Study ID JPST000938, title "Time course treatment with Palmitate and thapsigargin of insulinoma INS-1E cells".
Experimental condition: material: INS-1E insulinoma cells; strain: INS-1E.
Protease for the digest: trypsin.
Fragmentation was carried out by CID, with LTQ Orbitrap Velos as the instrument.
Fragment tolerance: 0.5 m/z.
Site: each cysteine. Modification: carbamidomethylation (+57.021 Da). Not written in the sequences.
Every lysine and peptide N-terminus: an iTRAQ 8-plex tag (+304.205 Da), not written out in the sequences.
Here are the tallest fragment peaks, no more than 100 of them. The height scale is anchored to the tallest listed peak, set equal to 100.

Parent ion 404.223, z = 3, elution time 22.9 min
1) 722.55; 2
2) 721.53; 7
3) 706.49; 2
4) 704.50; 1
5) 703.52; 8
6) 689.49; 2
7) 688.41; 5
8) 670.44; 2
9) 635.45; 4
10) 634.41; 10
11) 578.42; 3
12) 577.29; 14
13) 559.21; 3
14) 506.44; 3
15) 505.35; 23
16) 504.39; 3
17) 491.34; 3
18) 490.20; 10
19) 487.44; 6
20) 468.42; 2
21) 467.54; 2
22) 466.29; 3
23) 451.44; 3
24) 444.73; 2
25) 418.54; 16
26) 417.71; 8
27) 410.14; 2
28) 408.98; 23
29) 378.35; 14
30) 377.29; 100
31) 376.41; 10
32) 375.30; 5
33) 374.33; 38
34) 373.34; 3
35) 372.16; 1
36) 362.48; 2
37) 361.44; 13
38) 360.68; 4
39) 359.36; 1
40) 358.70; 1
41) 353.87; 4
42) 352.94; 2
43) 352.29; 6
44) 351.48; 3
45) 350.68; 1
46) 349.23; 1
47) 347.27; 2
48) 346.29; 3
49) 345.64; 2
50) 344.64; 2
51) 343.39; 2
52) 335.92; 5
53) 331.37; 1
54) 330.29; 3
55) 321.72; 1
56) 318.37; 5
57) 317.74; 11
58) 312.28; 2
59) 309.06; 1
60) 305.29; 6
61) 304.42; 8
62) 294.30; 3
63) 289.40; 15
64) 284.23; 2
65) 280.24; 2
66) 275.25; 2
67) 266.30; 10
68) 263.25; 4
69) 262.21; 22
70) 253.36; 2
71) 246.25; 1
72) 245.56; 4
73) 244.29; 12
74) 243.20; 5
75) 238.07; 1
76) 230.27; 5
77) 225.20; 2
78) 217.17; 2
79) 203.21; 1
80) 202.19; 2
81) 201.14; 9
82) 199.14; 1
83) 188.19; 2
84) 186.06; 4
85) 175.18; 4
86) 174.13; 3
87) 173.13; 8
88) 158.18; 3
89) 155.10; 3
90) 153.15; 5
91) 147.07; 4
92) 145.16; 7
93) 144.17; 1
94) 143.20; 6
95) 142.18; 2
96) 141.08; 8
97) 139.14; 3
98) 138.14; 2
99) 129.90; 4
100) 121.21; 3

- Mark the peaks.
  y3+ 377.29 | b5-H2O++ 408.98 | b2+ 505.35 | y2+ 262.21 | y5++ 289.40 | y5+ 577.29 | y3+ 13C 378.35 | b4++ 361.44 | b3++ 317.74 | b3+ 634.41 | y4+ 490.20 | b5++ 417.71 | b4+ 721.53 | y1+ 175.18 | b3+ 13C 635.45 | b2+ 13C 506.44 | y5+ 13C 578.42 | y4+ 13C 491.34 | b4+ 13C 722.55

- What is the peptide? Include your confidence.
  1. SLESIDSR - 0.99

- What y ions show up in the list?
  y1, y2, y3, y4 and y5.

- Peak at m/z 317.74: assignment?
  m/z 317.74 represents b3++, namely the first 3 residues (SLE), charge 2+.

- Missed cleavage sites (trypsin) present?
  None present.

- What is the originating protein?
  Large ribosomal subunit protein eL30 (Rpl30l1, M0RD99, Rattus norvegicus), residues 10 to 17.